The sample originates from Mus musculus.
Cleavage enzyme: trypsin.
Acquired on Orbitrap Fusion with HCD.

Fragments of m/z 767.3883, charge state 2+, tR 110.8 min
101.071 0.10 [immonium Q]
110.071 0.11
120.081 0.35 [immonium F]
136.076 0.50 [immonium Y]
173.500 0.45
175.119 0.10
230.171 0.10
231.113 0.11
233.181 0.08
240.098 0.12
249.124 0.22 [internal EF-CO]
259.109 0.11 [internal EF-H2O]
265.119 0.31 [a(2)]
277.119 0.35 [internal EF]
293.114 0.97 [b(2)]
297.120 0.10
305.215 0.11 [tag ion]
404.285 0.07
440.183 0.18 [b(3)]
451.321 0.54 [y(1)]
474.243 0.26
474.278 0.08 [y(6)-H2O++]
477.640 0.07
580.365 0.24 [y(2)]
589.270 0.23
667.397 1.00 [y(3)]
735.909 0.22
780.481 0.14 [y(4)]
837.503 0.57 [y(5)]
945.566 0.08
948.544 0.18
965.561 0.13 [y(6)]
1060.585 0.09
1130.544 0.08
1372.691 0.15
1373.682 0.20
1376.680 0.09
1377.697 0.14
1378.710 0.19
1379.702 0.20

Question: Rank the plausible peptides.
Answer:
1. YEFEQGLSEK[TMTpro] (near certain)

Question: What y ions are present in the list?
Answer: y1, y2, y3, y4, y5 and y6.

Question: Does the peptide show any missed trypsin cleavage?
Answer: No site was missed.